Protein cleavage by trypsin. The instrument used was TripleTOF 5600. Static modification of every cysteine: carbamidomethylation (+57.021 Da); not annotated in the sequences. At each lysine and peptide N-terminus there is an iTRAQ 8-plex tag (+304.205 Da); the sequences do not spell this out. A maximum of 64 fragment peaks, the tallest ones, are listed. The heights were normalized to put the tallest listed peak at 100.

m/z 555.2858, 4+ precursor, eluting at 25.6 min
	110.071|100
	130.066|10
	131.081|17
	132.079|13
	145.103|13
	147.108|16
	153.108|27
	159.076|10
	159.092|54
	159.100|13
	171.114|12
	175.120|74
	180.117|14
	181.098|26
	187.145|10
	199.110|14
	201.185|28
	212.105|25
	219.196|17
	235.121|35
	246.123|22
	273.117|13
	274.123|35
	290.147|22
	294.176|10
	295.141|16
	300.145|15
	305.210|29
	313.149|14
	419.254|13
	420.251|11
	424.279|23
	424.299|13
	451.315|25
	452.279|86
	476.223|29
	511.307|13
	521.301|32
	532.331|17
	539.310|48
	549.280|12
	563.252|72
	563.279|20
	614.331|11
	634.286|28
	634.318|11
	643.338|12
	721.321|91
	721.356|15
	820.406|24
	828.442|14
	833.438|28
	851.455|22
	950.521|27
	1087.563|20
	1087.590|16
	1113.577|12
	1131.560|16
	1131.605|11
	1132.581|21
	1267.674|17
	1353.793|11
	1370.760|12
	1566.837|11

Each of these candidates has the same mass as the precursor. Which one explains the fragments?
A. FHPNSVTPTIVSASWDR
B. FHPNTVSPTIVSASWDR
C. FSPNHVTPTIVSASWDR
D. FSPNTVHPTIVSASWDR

Option D.

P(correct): 99%
Labelled peaks:
immonium H: 110.071
int. SA-CO: 131.081
int. SA: 159.076
immonium W: 159.092
int. PT-CO: 171.114
y1: 175.120
int. PT-H2O: 181.098
int. PT: 199.110
int. PN: 212.105
int. HP: 235.121
y2-NH3: 273.117
y2: 290.147
int. PNT-H2O: 295.141
tag ion: 305.210
int. PNT: 313.149
a1: 424.279
b1: 452.279
y3: 476.223
a2: 511.307
b2-H2O: 521.301
b2: 539.310
int. PNTVH: 549.280
y4: 563.252
y5: 634.286
b9-H2O++: 634.318
b9++: 643.338
y6: 721.321
y7: 820.406
b13++: 828.442
b5-H2O: 833.438
b5: 851.455
b6: 950.521
b7: 1087.590
y10-H2O: 1113.577
y10: 1131.560
y10 M+1: 1132.581
b9-H2O: 1267.674
b12-H2O: 1566.837